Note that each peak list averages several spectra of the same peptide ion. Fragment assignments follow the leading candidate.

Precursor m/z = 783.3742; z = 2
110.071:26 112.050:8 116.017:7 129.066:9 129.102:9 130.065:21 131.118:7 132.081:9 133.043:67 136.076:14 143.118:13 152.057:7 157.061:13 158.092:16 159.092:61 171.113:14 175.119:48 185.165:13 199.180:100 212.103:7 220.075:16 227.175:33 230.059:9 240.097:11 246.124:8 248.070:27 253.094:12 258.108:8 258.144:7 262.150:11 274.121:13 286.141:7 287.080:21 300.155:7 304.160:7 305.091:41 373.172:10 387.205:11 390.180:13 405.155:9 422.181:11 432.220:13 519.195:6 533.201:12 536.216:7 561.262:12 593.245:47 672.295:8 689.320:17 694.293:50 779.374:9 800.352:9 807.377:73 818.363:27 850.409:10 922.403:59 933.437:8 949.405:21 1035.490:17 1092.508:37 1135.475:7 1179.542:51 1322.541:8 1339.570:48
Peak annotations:
199.180 → a2
807.377 → y7
133.043 → imm(C(cam))
922.403 → y8
1179.542 → y11
694.293 → y6
175.119 → y1
1339.570 → y12
593.245 → y5
305.091 → int(C[Carbamidomethyl]SG)
1092.508 → y10
227.175 → b2
248.070 → int(C[Carbamidomethyl]S)
287.080 → int(C[Carbamidomethyl]SG-18)
1035.490 → y9
220.075 → int(C[Carbamidomethyl]S-28)
158.092 → y1-17
171.113 → int(GL)
274.121 → int(IC[Carbamidomethyl])
143.118 → int(GL-28)
387.205 → b3
262.150 → y2
422.181 → y3
373.172 → int(SGLD)
405.155 → y3-17
230.059 → int(C[Carbamidomethyl]S-18)
1322.541 → y12-17
246.124 → int(IC[Carbamidomethyl]-28)
258.144 → int(SGL)
286.141 → int(GLD)
519.195 → y4-17
Candidate: IIC[Carbamidomethyl]SGLDLTGNC[Carbamidomethyl]SR [99%]
Mods: carbamidomethylation on C3 and carbamidomethylation on C12 | Calculated mass: 1564.7338 Da | Cleavages seen: 11 of 13 | Stretches of unproven order: G10-N11

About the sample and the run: The biological source of the sample is Escherichia coli. Fragmentation technique: HCD.